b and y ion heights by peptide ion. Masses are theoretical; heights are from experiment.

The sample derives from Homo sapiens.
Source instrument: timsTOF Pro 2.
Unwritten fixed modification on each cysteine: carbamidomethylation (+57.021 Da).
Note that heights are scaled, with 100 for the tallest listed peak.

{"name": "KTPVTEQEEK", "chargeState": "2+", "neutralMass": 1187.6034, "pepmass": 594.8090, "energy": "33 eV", "mzs": [230.150, 763.347, 862.415, 959.468, 1060.516], "intensities": [18, 58, 70, 98, 100], "ann": ["b2", "y6", "y7", "y8", "y9"]}

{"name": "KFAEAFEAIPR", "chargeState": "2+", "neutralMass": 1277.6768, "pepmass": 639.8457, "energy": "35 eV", "mzs": [276.171, 347.208, 385.256, 456.293, 476.250, 547.287, 585.336, 694.356, 732.404, 803.441, 823.398, 894.436, 932.484, 1003.521, 1104.572, 1150.589], "intensities": [53, 39, 33, 43, 52, 54, 43, 38, 40, 45, 25, 31, 38, 45, 32, 100], "ann": ["b2", "b3", "y3", "y4", "b4", "b5", "y5", "b6", "y6", "y7", "b7", "b8", "y8", "y9", "b10", "y10"]}

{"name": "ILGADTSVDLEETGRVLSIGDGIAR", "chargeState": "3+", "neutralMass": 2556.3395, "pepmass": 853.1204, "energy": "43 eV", "mzs": [227.175, 284.197, 416.262, 470.261, 571.309, 588.310, 657.878, 658.341, 722.399, 786.921, 788.426, 828.926, 843.463, 872.436, 900.976, 901.510, 950.510, 994.026, 1000.579, 1044.550, 1102.064, 1114.563, 1137.582, 1166.093, 1222.635], "intensities": [44, 54, 49, 62, 51, 100, 32, 28, 98, 69, 43, 39, 40, 42, 57, 30, 63, 63, 25, 47, 42, 40, 46, 93, 79], "ann": ["b2", "b3", "y4", "b5", "b6", "y6", "y13++", "b7", "y14++", "y15++", "y8", "b16++", "y16++", "b9", "y17++", "y9", "y18++", "y19++", "y10", "y20++", "y21++", "b11", "y22++", "y23++", "y24++"]}

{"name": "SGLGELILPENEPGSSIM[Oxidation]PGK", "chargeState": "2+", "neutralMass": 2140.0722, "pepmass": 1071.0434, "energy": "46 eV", "mzs": [301.187, 315.166, 444.209, 448.222, 557.293, 561.307, 648.339, 670.377, 783.461, 792.392, 889.445, 1018.487, 1123.599, 1132.530, 1252.642, 1261.573, 1358.626, 1471.710, 1584.794, 1693.864, 1697.878], "intensities": [44, 44, 24, 81, 50, 19, 29, 43, 100, 29, 38, 27, 37, 29, 28, 23, 40, 23, 10, 4, 34], "ann": ["y3", "b4", "b5", "y4", "b6", "y5", "y6", "b7", "b8", "y8", "y9", "y10", "b11", "y11", "b12", "y12", "y13", "y14", "y15", "b17", "y16"]}

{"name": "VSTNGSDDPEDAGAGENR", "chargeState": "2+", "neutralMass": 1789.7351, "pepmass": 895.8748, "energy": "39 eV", "mzs": [603.284, 674.322, 1015.444, 1117.428, 1389.551], "intensities": [94, 100, 65, 23, 41], "ann": ["y6", "y7", "y10", "b11", "y14"]}

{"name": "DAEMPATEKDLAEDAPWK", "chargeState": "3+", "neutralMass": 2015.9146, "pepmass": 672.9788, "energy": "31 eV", "mzs": [316.114, 430.245, 447.154, 501.282, 616.309, 651.322, 701.846, 737.365, 745.352, 785.891, 816.389, 851.411, 915.933, 929.473, 1272.578], "intensities": [40, 50, 38, 59, 36, 58, 40, 38, 19, 100, 29, 15, 29, 30, 14], "ann": ["b3", "y3", "b4", "y4", "y5", "y11++", "y12++", "y13++", "y6", "y14++", "y7", "y15++", "y16++", "y8", "b12"]}

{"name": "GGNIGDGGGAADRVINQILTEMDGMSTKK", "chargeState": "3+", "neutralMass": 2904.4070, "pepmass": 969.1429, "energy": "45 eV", "mzs": [342.177, 463.287, 897.417, 1026.459, 1070.526, 1111.069, 1127.507, 1139.580, 1168.091, 1196.602, 1240.591, 1282.626, 1353.675], "intensities": [70, 56, 37, 40, 56, 44, 37, 52, 100, 51, 33, 42, 40], "ann": ["b4", "y4", "y8", "y9", "b22++", "y20++", "y10", "y21++", "y22++", "y23++", "y11", "y25++", "y12"]}

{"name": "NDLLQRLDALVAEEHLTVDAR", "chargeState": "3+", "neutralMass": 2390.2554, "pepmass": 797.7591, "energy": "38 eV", "mzs": [246.156, 343.161, 561.299, 576.822, 674.383, 769.894, 859.447, 940.485, 966.513, 1025.058, 1039.553, 1073.561, 1140.564, 1152.637, 1251.706, 1580.828], "intensities": [34, 45, 26, 50, 22, 54, 25, 32, 40, 40, 23, 100, 34, 25, 33, 11], "ann": ["y2", "b3", "y5", "b10++", "y6", "y14++", "b15++", "y8", "b17++", "y18++", "b9", "b19++", "y10", "b10", "b11", "b14"]}

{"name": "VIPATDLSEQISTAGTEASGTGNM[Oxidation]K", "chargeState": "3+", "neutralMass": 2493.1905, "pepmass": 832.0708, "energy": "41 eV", "mzs": [294.148, 310.213, 455.700, 465.213, 534.735, 566.260, 620.777, 623.282, 710.314, 710.408, 781.351, 910.393, 926.483, 1011.441, 1054.542, 1068.463, 1139.500, 1141.526, 1167.626, 1240.547], "intensities": [47, 52, 27, 52, 59, 43, 74, 39, 100, 52, 50, 62, 38, 41, 35, 50, 31, 36, 47, 45], "ann": ["y2", "b3", "y9++", "y4", "y11++", "y5", "y13++", "y6", "y7", "b7", "y8", "y9", "b9", "y10", "b10", "y11", "y12", "y23++", "b11", "y13"]}